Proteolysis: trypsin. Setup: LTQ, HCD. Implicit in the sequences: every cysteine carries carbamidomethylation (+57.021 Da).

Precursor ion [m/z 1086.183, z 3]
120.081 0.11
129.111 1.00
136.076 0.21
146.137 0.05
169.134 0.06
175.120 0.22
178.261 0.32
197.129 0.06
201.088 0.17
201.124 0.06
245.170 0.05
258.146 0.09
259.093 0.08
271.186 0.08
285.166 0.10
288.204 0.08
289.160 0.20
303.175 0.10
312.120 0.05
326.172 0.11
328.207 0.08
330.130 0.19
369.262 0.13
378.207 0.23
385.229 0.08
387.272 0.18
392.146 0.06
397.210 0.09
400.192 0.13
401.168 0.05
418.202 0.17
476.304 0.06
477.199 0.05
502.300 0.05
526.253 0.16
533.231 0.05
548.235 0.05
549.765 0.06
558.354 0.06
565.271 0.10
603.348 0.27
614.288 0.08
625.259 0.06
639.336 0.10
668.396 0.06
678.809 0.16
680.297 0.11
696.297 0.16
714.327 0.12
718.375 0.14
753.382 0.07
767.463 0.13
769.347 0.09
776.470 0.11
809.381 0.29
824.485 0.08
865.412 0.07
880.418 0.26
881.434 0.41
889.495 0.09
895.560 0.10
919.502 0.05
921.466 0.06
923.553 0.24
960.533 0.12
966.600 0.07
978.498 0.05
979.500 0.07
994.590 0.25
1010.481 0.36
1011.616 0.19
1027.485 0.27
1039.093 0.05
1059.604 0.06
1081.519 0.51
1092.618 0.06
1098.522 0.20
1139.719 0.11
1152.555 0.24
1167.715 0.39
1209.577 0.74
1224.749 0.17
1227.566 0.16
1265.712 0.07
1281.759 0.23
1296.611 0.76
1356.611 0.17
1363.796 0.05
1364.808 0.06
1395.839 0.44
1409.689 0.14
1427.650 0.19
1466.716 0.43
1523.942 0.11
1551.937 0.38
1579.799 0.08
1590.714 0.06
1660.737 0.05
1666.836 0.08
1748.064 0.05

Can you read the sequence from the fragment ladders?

Precursor (3+) at m/z 1086.183: neutral mass 3255.527 Da.

For the y series, read from the C-terminus and start from water plus a proton (19.018):
y1 175.120: +156.102 = R
y2 288.204: +113.084 = L/I
y3 387.272: +99.068 = V
y4 502.300: +115.028 = D
y5 603.348: +101.048 = T
y6 718.375: +115.027 = D
y7 881.434: +163.059 = Y
y8 1010.481: +129.047 = E
y9 1081.519: +71.038 = A
y10 1152.555: +71.036 = A
y11 1209.577: +57.022 = G
y12 1296.611: +87.034 = S
y13 1409.689: +113.078 = L/I
y14 1466.716: +57.027 = G
y15 1579.799: +113.083 = L/I
y16 1666.836: +87.037 = S
End of the y ladder to MH+: 1589.70 = an unresolved gap

b fragments, read from the N-terminus, starting with one proton (1.007):
b ion 625.259: +624.252 = an unresolved gap
b ion 696.297: +71.038 = A
b ion 809.381: +113.084 = L/I
b ion 880.418: +71.037 = A
b ion 1027.485: +147.067 = F
b ion 1098.522: +71.037 = A
b ion 1227.566: +129.044 = E
b ion 1356.611: +129.045 = E
b ion 1427.650: +71.039 = A
b ion 1590.714: +163.064 = Y

That gives [gap 624.252]ALAFAEEAYSLGLSGAAEYDTDVLR; these steps do not settle the rest. Each L may be isoleucine.

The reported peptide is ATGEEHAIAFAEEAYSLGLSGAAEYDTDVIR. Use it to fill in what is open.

The gap of 624.252 is ATGEEH, calculated 624.250.
The peptide's calculated mass is 3255.521 Da.

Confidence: 99%
Assignments: 175.120 y1, 288.204 y2, 387.272 y3, 502.300 y4, 603.348 y5, 718.375 y6, 881.434 y7, 1010.481 y8, 1081.519 y9, 1152.555 y10, 1209.577 y11, 1296.611 y12, 1409.689 y13, 1466.716 y14, 1579.799 y15, 1666.836 y16, 625.259 b6, 696.297 b7, 809.381 b8, 880.418 b9, 1027.485 b10, 1098.522 b11, 549.765 b11^2, 1227.566 b12, 614.288 b12^2, 1356.611 b13, 678.809 b13^2, 1427.650 b14, 714.327 b14^2, 1590.714 b15, 369.262 y3-18, 201.088 internal AE, 201.124 internal SL, 258.146 internal SLG, 259.093 internal EE, 312.120 internal AEE-18, 330.130 internal AEE, 401.168 internal AEEA, 477.199 internal FAEE, 120.081 immonium F, 136.076 immonium Y